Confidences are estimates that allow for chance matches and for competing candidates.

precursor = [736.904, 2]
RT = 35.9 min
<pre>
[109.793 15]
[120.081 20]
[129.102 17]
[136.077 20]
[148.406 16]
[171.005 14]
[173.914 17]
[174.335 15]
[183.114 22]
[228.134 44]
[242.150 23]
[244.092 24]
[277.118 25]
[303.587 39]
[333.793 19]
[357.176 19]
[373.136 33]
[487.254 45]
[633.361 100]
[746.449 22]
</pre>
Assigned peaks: 633.36 y5 | 746.45 y6 | 228.13 b2 | 357.18 b3 | 129.10 y1-H2O | 373.14 int(NEE) | 487.25 int(PFIE) | 120.08 imm. F
Sequences that fit:
- LNEEIQIPFIEK | probable
Calculated monoisotopic mass: 1471.7922 Da | Intensity explained: 55% | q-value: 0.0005 | From protein: Uncharacterized protein (H312_00474, A0A059F4G8) | Protein's organism: Anncaliia algerae | Residues the ladder does not order: L1-N2, E4-Q6, P8-K12

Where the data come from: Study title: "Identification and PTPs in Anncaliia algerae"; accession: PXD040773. Taxon: Anncaliia algerae. Conditions of this sample: material: purified polar tubes from germinated spores; extract: sequential extract: 2.5% SDS, then 2.5% SDS with 100 mM DTT. Peptides were generated by digestion with trypsin. Peptides were fragmented with HCD and the spectra were recorded on Q Exactive HF.